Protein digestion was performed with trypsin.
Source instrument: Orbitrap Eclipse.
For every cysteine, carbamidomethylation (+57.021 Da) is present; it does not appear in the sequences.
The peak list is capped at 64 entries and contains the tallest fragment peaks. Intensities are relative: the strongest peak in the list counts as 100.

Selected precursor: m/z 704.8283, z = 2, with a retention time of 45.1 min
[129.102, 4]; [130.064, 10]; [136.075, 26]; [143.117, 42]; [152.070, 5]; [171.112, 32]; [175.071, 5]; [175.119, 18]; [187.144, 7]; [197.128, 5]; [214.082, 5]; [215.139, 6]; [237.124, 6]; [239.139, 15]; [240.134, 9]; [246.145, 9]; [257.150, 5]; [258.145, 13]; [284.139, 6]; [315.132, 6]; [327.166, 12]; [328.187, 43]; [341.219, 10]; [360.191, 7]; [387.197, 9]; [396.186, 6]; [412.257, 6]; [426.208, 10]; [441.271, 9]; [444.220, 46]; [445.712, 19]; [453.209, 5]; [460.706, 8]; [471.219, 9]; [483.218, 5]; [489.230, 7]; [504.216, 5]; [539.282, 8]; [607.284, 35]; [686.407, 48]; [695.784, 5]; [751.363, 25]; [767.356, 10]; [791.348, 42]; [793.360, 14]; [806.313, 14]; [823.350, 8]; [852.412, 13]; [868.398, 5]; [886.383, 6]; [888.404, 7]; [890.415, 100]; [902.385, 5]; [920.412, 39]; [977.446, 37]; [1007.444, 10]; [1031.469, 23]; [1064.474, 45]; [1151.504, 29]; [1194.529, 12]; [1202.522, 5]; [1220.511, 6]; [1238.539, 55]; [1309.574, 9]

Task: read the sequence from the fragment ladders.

The neutral mass calculated from the precursor m/z 704.8283 and charge 2+ is 1407.642 Da.

y ions, from the C-terminus, starting at water plus a proton (19.018):
y1 175.119: +156.101 = R
y3 387.197: +212.078 = possibly D + P
y4 444.220: +57.023 = G
y5 607.284: +163.064 = Y
y6 793.360: +186.076 = W
y7 890.415: +97.055 = P
y8 977.446: +87.031 = S
y9 1064.474: +87.028 = S
y10 1151.504: +87.030 = S
y11 1238.539: +87.035 = S
y12 1309.574: +71.035 = A
Mass difference, last y ion to MH+: 99.08 = V

b ladder, starting at 1.007 for a proton, read from the N-terminus:
b2 171.112: +170.105 = possibly A + V, or G + L/I
b3 258.145: +87.033 = S

Result: VASSSSPWYG[gap 212.078]R, incomplete where a mass is shown.

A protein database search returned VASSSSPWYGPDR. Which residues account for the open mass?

PD weighs 212.080, for the gap of 212.078.
Whole peptide: calculated 1407.642 Da, measured 1407.642.

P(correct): 99%
Annotation: 136.08 imm Y; 143.12 a2; 171.11 b2; 175.07 int SS; 175.12 y1; 240.13 b3-H2O; 258.15 b3; 284.14 int PW; 327.17 b4-H2O; 387.20 y3; 426.21 y4-H2O; 444.22 y4; 445.71 y7++; 489.23 y8++; 607.28 y5; 793.36 y6; 890.42 y7; 977.45 y8; 1064.47 y9; 1151.50 y10; 1238.54 y11; 1309.57 y12